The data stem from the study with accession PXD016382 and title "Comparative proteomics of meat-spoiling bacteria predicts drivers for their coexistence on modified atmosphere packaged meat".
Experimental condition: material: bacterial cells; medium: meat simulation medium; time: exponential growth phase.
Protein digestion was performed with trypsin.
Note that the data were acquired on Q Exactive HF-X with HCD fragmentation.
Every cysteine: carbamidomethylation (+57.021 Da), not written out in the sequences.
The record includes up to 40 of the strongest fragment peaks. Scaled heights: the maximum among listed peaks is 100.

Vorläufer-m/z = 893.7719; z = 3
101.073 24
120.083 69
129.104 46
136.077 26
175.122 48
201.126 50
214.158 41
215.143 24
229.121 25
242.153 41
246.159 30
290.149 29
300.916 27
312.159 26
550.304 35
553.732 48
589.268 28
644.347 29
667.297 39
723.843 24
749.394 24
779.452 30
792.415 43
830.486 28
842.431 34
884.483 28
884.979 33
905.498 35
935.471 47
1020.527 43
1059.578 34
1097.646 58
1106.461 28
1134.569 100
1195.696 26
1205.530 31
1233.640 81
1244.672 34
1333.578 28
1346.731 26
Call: KAEASNDQM[Oxidation]DVQIVNDLNQFLDR, very strong, 99%
PTMs: oxidation on M9
Molecular formula: C111H179N33O42S
Monoisotopic mass: 2678.2606 Da
Precursor mass error: +12.4 ppm
Intensity explained: 61%
Bonds covered: 11 of 22
Protein match: Toxic anion resistance protein (RAK27_16020, A0AAW9JZT9)
Position in protein: 224-246
Taxon: Carnobacterium maltaromaticum
Precursor neutral mass: 2678.294 Da
Peaks accounted for:
101.073 24 = imm Q
120.083 69 = imm F
129.104 46 = unassigned
136.077 26 = unassigned
175.122 48 = y1
201.126 50 = int DL-CO
214.158 41 = int QI-CO
215.143 24 = unassigned
229.121 25 = int DL
242.153 41 = int QI
246.159 30 = unassigned
290.149 29 = y2
300.916 27 = unassigned
312.159 26 = b3-NH3
550.304 35 = y4
553.732 48 = b10²⁺
589.268 28 = unassigned
644.347 29 = unassigned
667.297 39 = b12²⁺
723.843 24 = b13²⁺
749.394 24 = unassigned
779.452 30 = unassigned
792.415 43 = y6
830.486 28 = unassigned
842.431 34 = unassigned
884.483 28 = unassigned
884.979 33 = unassigned
905.498 35 = y7
935.471 47 = unassigned
1020.527 43 = y8
1059.578 34 = unassigned
1097.646 58 = unassigned
1106.461 28 = b10
1134.569 100 = y9
1195.696 26 = unassigned
1205.530 31 = b11
1233.640 81 = y10
1244.672 34 = unassigned
1333.578 28 = b12
1346.731 26 = y11